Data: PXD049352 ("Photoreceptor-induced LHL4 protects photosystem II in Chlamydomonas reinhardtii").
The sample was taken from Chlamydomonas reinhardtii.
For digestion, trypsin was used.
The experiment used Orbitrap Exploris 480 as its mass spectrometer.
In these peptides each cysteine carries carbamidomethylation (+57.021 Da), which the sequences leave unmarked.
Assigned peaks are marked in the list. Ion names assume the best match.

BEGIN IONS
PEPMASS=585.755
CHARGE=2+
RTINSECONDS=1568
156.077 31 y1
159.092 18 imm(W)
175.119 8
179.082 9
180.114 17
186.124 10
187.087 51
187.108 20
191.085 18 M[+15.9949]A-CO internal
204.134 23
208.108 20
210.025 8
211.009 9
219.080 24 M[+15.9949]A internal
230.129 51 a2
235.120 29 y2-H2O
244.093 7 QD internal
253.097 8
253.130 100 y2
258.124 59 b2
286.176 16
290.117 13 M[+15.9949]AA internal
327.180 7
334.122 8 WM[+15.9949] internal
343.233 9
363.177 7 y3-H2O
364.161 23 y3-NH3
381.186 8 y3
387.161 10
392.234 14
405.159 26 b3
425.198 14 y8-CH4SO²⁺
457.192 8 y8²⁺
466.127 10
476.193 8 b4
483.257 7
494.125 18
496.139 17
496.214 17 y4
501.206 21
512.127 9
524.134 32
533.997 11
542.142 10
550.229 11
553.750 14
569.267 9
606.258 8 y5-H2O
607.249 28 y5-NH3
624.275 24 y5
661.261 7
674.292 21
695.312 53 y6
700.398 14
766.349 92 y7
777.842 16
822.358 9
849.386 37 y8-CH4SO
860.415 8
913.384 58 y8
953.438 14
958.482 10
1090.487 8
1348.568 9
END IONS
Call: AWM[+15.9949]AAQDQPH
Posterior probability: 99%
Modified residues: oxidation on M3
Molecular formula: C50H71N15O16S
Calculated mass: 1169.4924 Da
Explained intensity: 59%
Cleavages seen: 8 of 9
Protein match: Photosystem II D2 protein (psbD, P06007)
Organism: Chlamydomonas reinhardtii
Precursor neutral mass: 1169.495 Da
Specificity: one end was not made by the enzyme